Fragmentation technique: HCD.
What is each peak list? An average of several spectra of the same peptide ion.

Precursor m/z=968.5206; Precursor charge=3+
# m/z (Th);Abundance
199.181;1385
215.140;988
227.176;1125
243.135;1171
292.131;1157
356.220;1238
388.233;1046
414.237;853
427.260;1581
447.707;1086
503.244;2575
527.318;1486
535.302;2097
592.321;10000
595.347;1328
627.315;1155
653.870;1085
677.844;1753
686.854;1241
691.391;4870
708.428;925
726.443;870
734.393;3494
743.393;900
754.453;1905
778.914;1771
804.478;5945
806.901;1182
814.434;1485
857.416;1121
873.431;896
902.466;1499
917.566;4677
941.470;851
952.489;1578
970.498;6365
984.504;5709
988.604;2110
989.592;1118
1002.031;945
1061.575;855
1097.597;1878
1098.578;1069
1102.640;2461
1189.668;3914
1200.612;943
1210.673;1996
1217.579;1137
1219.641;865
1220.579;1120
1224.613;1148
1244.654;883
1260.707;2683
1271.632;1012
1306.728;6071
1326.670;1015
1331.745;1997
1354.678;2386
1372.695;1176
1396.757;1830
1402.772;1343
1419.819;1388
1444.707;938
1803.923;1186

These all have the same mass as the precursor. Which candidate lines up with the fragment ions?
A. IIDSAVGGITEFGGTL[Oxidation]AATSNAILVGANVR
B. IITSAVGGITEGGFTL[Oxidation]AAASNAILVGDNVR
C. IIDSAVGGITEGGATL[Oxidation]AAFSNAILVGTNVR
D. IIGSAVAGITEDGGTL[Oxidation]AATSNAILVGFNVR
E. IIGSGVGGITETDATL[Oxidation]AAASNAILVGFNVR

E (IIGSGVGGITETDATL[Oxidation]AAASNAILVGFNVR).

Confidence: 99%
Fragment annotation:
y5 592.321
y7 804.478
y6 691.391
y8 917.566
y11 1189.668
y12 1260.707
y10 1102.640
b15-H2O 1354.678
y9 988.604
y4 535.302
y13 1331.745
b9 754.453
b6 527.318
a2 199.181
y14 1402.772
y11++ 595.347
b15 1372.695
b2 227.176
y9 isotope 989.592
y3 388.233
b14 1271.632
int(IT) 215.140
b13 1200.612
a9 726.443